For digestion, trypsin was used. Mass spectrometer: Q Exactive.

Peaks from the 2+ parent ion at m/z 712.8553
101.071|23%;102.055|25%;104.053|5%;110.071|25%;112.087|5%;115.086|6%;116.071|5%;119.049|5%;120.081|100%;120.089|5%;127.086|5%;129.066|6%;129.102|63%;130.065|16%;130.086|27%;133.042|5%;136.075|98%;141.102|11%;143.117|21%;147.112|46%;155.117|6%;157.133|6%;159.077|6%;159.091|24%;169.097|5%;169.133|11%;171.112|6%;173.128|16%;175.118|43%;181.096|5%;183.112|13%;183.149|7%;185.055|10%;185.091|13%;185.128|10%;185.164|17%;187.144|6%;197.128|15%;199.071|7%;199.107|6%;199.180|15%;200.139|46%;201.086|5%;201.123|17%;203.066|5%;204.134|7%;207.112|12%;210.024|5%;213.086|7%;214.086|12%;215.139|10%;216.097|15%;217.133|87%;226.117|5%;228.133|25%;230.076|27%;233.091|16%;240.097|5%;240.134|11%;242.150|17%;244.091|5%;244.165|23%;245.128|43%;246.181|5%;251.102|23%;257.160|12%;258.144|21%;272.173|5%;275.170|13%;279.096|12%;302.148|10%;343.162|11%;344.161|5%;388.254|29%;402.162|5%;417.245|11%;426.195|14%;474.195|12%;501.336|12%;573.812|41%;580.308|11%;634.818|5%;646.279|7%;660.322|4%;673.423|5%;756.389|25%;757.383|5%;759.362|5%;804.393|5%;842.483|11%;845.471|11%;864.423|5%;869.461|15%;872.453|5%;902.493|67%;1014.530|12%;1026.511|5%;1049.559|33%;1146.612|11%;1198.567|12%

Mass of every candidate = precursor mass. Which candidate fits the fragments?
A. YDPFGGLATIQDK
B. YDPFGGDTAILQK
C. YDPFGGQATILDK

B (YDPFGGDTAILQK). Ion types: b and y; matched: 7 for A, 11 for B and 7 for C.

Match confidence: confident
Fragment annotation:
mz,ion
147.112,y1 +K
275.170,y2 +Q
388.254,y3 +L
501.336,y4 +I
673.423,y6 +TA
845.471,y8 +GD
902.493,y9 +G
1049.559,y10 +F
1146.612,y11 +P
573.812,y11^2
279.096,b2 +YD
129.102,y1-18
130.086,y1-17
257.160,y2-18
258.144,y2-17
251.102,a2
230.076,internal-GGD
302.148,internal-PFG
474.195,internal-PFGGD
101.071,imm. Q
120.081,imm. F
136.075,imm. Y